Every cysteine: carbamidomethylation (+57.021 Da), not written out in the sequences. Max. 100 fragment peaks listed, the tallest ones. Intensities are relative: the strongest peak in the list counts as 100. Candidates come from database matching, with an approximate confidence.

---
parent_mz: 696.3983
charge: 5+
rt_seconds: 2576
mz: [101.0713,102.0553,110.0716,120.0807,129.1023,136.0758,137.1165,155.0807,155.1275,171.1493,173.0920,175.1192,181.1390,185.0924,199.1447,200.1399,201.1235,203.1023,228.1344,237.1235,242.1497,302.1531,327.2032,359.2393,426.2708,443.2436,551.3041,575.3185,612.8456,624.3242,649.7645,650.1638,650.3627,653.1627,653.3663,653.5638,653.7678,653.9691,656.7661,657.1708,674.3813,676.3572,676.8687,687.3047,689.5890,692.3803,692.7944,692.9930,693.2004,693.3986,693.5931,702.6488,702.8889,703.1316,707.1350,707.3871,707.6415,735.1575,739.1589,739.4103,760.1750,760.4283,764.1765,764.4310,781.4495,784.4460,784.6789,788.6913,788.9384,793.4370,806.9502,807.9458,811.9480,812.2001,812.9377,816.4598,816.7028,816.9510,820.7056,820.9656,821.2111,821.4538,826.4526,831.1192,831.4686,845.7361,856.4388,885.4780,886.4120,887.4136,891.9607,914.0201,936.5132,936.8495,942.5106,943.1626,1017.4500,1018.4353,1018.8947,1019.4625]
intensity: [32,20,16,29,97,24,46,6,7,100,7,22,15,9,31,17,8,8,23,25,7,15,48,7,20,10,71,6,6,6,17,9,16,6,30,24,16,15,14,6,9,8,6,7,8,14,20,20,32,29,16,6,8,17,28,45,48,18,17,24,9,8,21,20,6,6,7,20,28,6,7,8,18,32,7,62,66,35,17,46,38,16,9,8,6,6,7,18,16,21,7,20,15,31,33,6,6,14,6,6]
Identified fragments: 175.1192 = y1 +R, 359.2393 = y3 +AL, 575.3185 = y5 +SE, 674.3813 = y6 +V, 885.4780 = y8 +PN, 443.2436 = y8(2+), 612.8456 = y11(2+) +NPK, 826.4526 = y14(2+) +RRD, 551.3041 = y14(3+), 942.5106 = y24(3+), 656.7661 = y28(5+), 199.1447 = b2 +VV, 327.2032 = b3 +Q, 426.2708 = b4 +V, 171.1493 = a2, 692.7944 = precursor-H2O(5+), 692.9930 = precursor-NH3(5+), 101.0713 = immonium Q, 102.0553 = immonium E, 110.0716 = immonium H, 120.0807 = immonium F
Plausible peptides:
- VVQVVKPHTPLIRFPDRRDNPKPNVSEALR, probability 0.90
Theoretical neutral mass: 3476.9481 Da
Error: +2.0 ppm
Protein's organism: Homo sapiens
Observed mass: 3476.955 Da
Stretches of unproven order: V5-K6, P7-D16, R17-D19, N20-K22, P23-N24, S26-E27, A28-L29

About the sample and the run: The sample derives from Homo sapiens. The sample was digested using trypsin. Fragmentation by HCD.